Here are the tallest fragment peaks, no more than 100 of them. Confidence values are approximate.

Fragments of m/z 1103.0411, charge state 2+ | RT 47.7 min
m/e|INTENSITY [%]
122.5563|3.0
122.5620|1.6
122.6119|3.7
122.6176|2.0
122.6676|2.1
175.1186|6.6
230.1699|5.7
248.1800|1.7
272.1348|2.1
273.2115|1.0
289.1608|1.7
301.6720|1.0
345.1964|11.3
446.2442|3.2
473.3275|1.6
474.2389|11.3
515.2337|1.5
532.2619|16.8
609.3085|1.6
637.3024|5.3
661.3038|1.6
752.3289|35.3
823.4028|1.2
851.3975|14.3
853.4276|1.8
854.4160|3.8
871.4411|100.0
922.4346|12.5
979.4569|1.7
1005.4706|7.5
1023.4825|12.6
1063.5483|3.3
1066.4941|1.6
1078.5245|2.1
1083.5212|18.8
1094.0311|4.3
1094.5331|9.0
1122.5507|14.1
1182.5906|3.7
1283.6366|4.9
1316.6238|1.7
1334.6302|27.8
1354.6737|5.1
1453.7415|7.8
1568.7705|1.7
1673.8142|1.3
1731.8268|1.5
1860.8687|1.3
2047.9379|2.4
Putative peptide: (tmt)-DEYDVATVPDPLEGWNR (confident, 99%)
Mods: a TMT 6/10/11-plex tag on the N-terminus
Formula: C95[13C]4H146N23[15N]O33
Calculated mass: 2204.0589 Da
Mass error: +4.0 ppm
Bonds covered: 13 of 16
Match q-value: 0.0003
Source protein: VacJ family lipoprotein (DQK91_08305, A0A6P1ZKX7)
Location: 103-119
Protein's organism: Oceanidesulfovibrio marinus
Observed mass: 2204.068 Da
Stretches of unproven order: P9-D10, P11-L12, G14-W15
Peaks accounted for: 871.4411 [y7]; 752.3289 [b4]; 1334.6302 [b10]; 1083.5212 [y9]; 532.2619 [y4]; 851.3975 [b5]; 1122.5507 [b8]; 1023.4825 [b7]; 922.4346 [b6]; 474.2389 [b2]; 345.1964 [b1]; 1094.5331 [precursor-H2O²⁺ 13C]; 1453.7415 [y13]; 1005.4706 [b7-H2O]; 175.1186 [y1]; 230.1699 [cleaved tag]; 637.3024 [b3]; 1354.6737 [y12]; 1283.6366 [y11]; 1094.0311 [precursor-H2O²⁺]; 854.4160 [y7-NH3]; 1182.5906 [y10]; 446.2442 [a2]; 272.1348 [y2-NH3]; 853.4276 [y7-H2O]; 289.1608 [y2]; 1568.7705 [y14]; 1316.6238 [b10-H2O]; 609.3085 [a3]; 1066.4941 [y9-NH3]; 661.3038 [y5]; 1731.8268 [y15]; 515.2337 [y4-NH3]; 1673.8142 [b13]; 1860.8687 [y16]; 823.4028 [a5]

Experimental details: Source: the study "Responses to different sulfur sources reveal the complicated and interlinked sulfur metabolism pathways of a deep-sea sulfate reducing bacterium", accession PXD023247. Species: Oceanidesulfovibrio marinus. Experimental condition: run type: fraction series; strain: CS1; material: cells. The proteins had been digested by trypsin. Measured on Q Exactive Plus (HCD).